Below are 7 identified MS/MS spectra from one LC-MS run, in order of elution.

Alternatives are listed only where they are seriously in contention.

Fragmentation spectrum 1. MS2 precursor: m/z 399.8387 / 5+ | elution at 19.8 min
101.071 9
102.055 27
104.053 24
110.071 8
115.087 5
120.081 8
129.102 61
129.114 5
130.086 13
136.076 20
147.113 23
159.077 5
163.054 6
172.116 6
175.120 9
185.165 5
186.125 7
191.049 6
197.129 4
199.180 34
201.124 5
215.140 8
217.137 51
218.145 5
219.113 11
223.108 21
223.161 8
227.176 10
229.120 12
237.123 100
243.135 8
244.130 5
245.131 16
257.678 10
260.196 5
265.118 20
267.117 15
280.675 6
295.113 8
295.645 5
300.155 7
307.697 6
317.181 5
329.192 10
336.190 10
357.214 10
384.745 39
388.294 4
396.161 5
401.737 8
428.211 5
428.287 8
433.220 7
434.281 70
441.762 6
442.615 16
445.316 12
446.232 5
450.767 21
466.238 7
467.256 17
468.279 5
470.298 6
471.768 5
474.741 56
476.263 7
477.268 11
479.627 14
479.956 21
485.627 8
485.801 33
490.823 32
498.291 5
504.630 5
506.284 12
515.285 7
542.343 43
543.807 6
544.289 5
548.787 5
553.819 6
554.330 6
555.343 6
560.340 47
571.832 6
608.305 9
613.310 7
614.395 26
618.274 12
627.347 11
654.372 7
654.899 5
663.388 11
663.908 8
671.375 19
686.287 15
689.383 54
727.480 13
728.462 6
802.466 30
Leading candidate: LLAKIDAQLESGDRKPIK - 90%
PTMs: none
Elemental formula: C88H155N25O27
Error: +2.3 ppm
Cleavages seen: 7 of 17
Protein match: Small ribosomal subunit protein uS19 (rpsS, B2UMT6)
Residues: 15-32
Identified fragments:
y1-H2O+	129.102
a2+	199.180
E immonium	102.055
y1+	147.113
y8++	450.767
y12++	671.375
y1-NH3+	130.086
y9-H2O++	506.284
y11-NH3++	627.347
b2+	227.176
Q immonium	101.071
y9++	515.285
y8-H2O++	441.762
y10++	571.832
y2+	260.196
R immonium	129.114

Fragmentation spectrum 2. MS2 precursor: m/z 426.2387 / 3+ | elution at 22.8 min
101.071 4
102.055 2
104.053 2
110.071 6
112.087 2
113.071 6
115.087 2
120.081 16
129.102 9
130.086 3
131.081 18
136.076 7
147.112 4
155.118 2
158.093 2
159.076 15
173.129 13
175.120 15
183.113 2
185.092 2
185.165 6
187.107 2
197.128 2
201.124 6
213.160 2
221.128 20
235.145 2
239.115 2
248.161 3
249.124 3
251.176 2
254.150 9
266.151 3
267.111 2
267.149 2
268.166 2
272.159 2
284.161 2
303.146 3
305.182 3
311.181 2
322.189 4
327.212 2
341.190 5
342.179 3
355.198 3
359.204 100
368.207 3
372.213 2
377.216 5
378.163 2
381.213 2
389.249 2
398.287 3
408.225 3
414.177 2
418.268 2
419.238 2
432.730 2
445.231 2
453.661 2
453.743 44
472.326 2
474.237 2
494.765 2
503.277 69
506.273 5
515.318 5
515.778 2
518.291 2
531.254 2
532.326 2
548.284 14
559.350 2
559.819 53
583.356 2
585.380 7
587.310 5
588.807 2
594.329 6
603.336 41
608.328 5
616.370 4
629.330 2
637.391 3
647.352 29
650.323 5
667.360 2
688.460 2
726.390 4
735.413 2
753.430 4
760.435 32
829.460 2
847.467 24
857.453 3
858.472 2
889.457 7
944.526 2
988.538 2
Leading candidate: ASLVYRLDPSR - 99%
PTMs: none
Elemental formula: C56H93N17O17
Error: +0.6 ppm
Cleavages seen: 8 of 10
Protein match: Band 7 protein (Amuc_1175, B2URB5)
Residues: 107-117
Identified fragments:
y3+	359.204
y8++	503.277
y9++	559.819
y7++	453.743
y10++	603.336
a2+	131.081
b2+	159.076
y1+	175.120
internal YRLD	548.284
internal SL-CO	173.129
b3-H2O+	254.150
Y immonium	136.076
y7-NH3+	889.457
internal LV-CO	185.165
internal SL	201.124
y10-H2O++	594.329
y3-H2O+	341.190
y5+	587.310
y6-NH3+	726.390
y3-NH3+	342.179
y7-NH3++	445.231
internal SL-H2O	183.113
b3+	272.159
y6++	372.213
internal PS	185.092
R-NH3 immonium	112.087
internal VYR	419.238
y8-NH3++	494.765
y1-NH3+	158.093
internal LV	213.160
internal LVYR	532.326
Likely interfering peptide: TFFEHTPIGTK, 3+, precursor 426.56. Ions: y1+ 147.112, y2+ 248.161, b2+ 249.124, y3+ 305.182, y4+ 418.268, y5+ 515.318, y6+ 616.370, y7+ 753.430

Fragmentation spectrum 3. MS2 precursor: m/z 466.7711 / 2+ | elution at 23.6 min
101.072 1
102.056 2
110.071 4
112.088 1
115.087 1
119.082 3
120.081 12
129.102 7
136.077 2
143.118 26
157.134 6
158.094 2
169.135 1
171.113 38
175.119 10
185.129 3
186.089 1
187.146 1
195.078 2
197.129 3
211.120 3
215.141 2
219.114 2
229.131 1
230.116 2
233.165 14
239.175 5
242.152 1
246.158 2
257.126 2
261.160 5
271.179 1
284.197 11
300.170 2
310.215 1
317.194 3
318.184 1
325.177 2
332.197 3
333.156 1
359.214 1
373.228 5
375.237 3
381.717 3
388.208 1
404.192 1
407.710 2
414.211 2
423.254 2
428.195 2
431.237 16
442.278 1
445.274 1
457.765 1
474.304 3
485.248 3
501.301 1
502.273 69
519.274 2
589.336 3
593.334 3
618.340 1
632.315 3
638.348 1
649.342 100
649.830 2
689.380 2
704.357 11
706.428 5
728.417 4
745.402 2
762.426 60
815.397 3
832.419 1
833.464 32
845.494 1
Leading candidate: VALFANAAR - 99%
PTMs: none
Elemental formula: C42H69N13O11
Error: +4.0 ppm
Cleavages seen: 8 of 8
Protein match: TonB-dependent receptor (Amuc_0336, B2UMW9)
Residues: 513-521
Identified fragments:
y6+	649.342
y5+	502.273
y7+	762.426
b2+	171.113
y8+	833.464
a2+	143.118
y4+	431.237
internal LF-CO	233.165
F immonium	120.081
b3+	284.197
y1+	175.119
internal AL-CO	157.134
internal LF	261.160
internal AL	185.129
y6-NH3+	632.315
internal ALF	332.197
y3+	317.194
y5-NH3+	485.248
y7++	381.717
y2+	246.158
y6++	325.177
y4-NH3+	414.211
y7-NH3+	745.402
internal FA	219.114
y3-NH3+	300.170
y1-NH3+	158.094
internal ANA	257.126
y2-NH3+	229.131
internal AN	186.089
internal FANA	404.192
internal FAN	333.156
parent-H2O++	457.765
R-NH3 immonium	112.088

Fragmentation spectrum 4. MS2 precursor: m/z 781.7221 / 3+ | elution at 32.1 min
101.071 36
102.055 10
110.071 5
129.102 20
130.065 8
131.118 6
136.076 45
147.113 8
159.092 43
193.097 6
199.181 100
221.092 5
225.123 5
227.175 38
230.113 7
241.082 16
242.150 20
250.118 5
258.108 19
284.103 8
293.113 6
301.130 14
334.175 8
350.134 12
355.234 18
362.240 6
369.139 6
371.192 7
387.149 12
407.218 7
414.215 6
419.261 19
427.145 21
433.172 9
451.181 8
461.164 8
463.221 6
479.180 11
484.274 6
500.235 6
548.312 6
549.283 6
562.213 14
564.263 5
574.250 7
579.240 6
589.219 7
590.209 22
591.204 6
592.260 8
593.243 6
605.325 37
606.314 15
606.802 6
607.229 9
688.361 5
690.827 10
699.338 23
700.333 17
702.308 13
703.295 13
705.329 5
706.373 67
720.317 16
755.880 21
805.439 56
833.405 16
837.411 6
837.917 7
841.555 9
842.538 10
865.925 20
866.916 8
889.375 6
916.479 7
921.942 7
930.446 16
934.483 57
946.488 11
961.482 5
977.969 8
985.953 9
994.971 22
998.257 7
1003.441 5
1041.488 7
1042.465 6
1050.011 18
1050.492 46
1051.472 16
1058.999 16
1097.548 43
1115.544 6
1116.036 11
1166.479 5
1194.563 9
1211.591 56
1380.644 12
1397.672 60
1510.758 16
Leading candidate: ILQEEGYIWNYEVTGEGSKK - 99%
PTMs: none
Elemental formula: C106H159N25O35
Error: +0.6 ppm
Cleavages seen: 17 of 19
Protein match: Small ribosomal subunit protein uS8 (rpsH, B2UQM4)
Residues: 40-59
Identified fragments:
a2+	199.181
y7+	706.373
y12+	1397.672
y9+	934.483
y11+	1211.591
y8+	805.439
y18-NH3++	1050.492
Y immonium	136.076
y10+	1097.548
W immonium	159.092
b2+	227.175
y6+	605.325
Q immonium	101.071
y12++	699.338
y17++	994.971
y13++	755.880
y15++	865.925
y1-H2O+	129.102
internal LQ	242.150
internal QE	258.108
y4+	419.261
b3+	355.234
b7+	833.405
y16++	930.446
y13+	1510.758
y18++	1058.999
internal WN	301.130
y12-NH3+	1380.644
internal EGY	350.134
internal QEE	387.149
y19++ 13C	1116.036
internal EEGY	479.180
b8+	946.488
E immonium	102.055
y12-NH3++	690.827
y11-NH3+	1194.563
y17-H2O++	985.953
internal GYI	334.175
y1+	147.113
y9-H2O+	916.479
internal LQE	371.192
y14++ 13C	837.917
internal QE-CO	230.113
b4+	484.274
y10++	549.283
y19++	1115.544
internal EGYI	463.221
internal YE	293.113
internal IWN	414.215
internal QEE-H2O	369.139
y3+	362.240
internal GY-CO	193.097
y14++	837.411
internal LQEE	500.235
internal GY	221.092
y7-H2O+	688.361

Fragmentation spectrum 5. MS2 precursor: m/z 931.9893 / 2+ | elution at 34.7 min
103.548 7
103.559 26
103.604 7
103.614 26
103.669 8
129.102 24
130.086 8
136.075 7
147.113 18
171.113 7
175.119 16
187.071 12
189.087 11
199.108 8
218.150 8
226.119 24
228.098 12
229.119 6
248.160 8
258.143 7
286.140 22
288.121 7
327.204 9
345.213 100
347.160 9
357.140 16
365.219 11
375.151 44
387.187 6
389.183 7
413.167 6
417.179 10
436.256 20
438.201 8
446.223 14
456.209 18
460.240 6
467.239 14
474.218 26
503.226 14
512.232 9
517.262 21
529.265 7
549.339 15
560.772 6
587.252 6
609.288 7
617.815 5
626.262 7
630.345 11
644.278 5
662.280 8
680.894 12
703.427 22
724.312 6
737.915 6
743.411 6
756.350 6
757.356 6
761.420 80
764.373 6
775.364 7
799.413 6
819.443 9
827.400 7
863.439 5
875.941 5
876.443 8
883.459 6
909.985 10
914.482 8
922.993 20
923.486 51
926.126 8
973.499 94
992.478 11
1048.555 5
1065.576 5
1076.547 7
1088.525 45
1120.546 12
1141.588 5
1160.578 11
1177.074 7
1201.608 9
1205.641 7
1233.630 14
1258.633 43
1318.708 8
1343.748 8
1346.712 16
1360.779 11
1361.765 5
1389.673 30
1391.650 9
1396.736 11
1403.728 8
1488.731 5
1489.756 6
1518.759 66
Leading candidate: YFRPAEVEQLLGDPTK - 99%
PTMs: none
Elemental formula: C85H131N21O26
Error: +3.6 ppm
Cleavages seen: 11 of 15
Protein match: GDP-mannose 4,6-dehydratase (gmd, B2URI9)
Residues: 305-320
Identified fragments:
y3+	345.213
b13+	1518.759
y1-H2O+	129.102
internal LGD	286.140
y5+	517.262
y1+	147.113
b11+	1346.712
b10+	1233.630
b3+	467.239
b9+	1120.546
y13+	1396.736
y6+	630.345
b8+	992.478
y3-H2O+	327.204
y2+	248.160
b12+	1403.728
a11+	1318.708
y1-NH3+	130.086
Y immonium	136.075
y4+	460.240
b9++	560.772
b6+	764.373
b14-H2O++	799.413
b7+	863.439
Likely interfering peptide: STGEVMGIDPDPDIAFAK, 2+, precursor 931.94. Ions: b2+ 189.087, y2+ 218.150, y3+ 365.219, b4+ 375.151, y4+ 436.256, b5+ 474.218, y5+ 549.339, b7+ 662.280, y7+ 761.420, b8+ 775.364, y8+ 876.443, y9+ 973.499, y10+ 1088.525, y11+ 1201.608, y12+ 1258.633, y13+ 1389.673, y14+ 1488.731

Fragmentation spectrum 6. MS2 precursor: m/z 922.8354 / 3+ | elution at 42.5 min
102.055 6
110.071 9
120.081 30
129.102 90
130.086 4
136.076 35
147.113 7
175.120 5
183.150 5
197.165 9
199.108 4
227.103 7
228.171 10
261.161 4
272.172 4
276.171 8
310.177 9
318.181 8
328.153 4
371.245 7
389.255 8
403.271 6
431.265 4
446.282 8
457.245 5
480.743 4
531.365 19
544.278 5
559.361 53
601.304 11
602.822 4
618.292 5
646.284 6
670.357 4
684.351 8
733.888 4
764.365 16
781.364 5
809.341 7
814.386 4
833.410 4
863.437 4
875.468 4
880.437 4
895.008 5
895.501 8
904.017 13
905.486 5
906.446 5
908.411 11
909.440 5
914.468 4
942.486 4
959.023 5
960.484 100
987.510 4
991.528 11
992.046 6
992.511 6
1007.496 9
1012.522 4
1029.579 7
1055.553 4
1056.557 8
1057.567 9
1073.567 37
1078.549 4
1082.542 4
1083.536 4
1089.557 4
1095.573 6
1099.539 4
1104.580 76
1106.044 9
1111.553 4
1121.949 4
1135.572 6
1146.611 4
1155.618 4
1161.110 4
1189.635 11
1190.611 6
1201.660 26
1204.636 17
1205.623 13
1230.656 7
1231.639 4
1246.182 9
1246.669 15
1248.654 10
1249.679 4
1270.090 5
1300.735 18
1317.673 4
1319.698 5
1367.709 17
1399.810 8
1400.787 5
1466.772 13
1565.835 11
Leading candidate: KFLGLPETGGGFYVVKLPVYGSFYK - 99%
PTMs: none
Elemental formula: C137H200N28O33
Error: +0.4 ppm
Cleavages seen: 20 of 24
Protein match: Trypsin-like protein serine protease typically periplasmic contain C-terminal PDZ domain-like protein (Amuc_0670, B2UPX2)
Residues: 277-301
Identified fragments:
y8+	960.484
y1-H2O+	129.102
y20++	1104.580
b5+	559.361
y9+	1073.567
Y immonium	136.076
F immonium	120.081
y10+	1201.660
a5+	531.365
y11+	1300.735
b12+	1204.636
b13+	1367.709
y6+	764.365
b14+	1466.772
b17++	904.017
y5+	601.304
y18++	991.528
b15+	1565.835
y22++	1189.635
internal VK	228.171
b11+	1057.567
y2+	310.177
y23++	1246.182
b3+	389.255
y9-NH3+	1056.557
b13++	684.351
internal FLG	318.181
b4+	446.282
y12+	1399.810
b2+	276.171
b17-NH3++	895.501
y1+	147.113
internal PE	227.103
a11+	1029.579
b3-H2O+	371.245
y20-H2O++	1095.573
E immonium	102.055
y3+	457.245
y24++	1319.698
y4+	544.278
b17-H2O++	895.008
internal FLGL	431.265
y15-NH3++	875.468
b14++	733.888
b12++	602.822
y7+	863.437
internal PE-CO	199.108
y1-NH3+	130.086
y9-H2O+	1055.553
y8-H2O+	942.486
y21++	1161.110
internal PET	328.153
y8++	480.743
internal FL	261.161
b22++	1155.618
b22-H2O++	1146.611

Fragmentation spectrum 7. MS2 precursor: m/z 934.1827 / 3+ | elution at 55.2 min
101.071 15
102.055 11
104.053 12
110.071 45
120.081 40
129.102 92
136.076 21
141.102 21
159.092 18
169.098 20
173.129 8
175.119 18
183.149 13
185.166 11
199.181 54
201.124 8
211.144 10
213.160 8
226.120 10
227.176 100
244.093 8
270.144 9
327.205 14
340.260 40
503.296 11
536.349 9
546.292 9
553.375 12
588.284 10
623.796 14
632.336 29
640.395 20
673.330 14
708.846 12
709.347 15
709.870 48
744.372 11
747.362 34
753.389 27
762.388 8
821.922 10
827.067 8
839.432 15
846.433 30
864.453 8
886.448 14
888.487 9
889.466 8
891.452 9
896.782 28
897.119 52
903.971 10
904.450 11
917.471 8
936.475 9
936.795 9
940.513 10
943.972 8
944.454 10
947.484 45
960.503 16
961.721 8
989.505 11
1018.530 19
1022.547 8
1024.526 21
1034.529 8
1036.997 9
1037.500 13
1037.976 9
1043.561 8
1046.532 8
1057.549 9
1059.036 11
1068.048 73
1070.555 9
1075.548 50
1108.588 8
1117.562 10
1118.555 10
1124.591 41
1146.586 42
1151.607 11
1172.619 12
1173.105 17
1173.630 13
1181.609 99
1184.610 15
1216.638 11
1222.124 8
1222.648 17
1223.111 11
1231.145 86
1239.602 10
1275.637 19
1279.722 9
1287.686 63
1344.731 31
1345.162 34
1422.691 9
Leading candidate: ILIVNLSQLERVFEAGATVDENTLR - 99%
PTMs: none
Elemental formula: C123H206N34O40
Error: +4.7 ppm
Cleavages seen: 20 of 24
Protein match: Large ribosomal subunit protein uL15 (rplO, B2UQM8)
Residues: 76-100
Identified fragments:
b2+	227.176
y21++	1181.609
y22++	1231.145
y19++	1068.048
y23++	1287.686
a2+	199.181
y10+	1075.548
y8+	947.484
y11+	1146.586
y20++	1124.591
b3+	340.260
F immonium	120.081
y6+	747.362
y7+	846.433
y5+	632.336
y18++	1024.526
b11++	640.395
y12+	1275.637
y9+	1018.530
y1+	175.119
y21-NH3++	1173.105
y22-NH3++	1222.648
y17++	960.503
y15++	839.432
Q immonium	101.071
internal IVN	327.205
y21-H2O++	1172.619
b5+	553.375
internal IV-CO	185.166
y4+	503.296
E immonium	102.055
y19-H2O++	1059.036
b5-NH3+	536.349
y13+	1422.691
internal LS-CO	173.129
internal LS	201.124
internal IV	213.160
internal EN	244.093
y22-H2O++	1222.124

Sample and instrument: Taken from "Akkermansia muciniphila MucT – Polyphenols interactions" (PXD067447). The sample was sourced from Akkermansia muciniphila ATCC BAA-835. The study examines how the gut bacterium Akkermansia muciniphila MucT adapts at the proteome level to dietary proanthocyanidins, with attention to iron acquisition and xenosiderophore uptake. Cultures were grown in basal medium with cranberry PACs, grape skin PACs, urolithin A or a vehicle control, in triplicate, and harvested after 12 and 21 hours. Recorded for this sample: strain: MucT (ATCC BAA-835); material: cells; medium: basal medium; treatment: vehicle control; time: 21 h. Protease for the digest: trypsin. Precursors were fragmented using HCD; instrument: Orbitrap Exploris 480.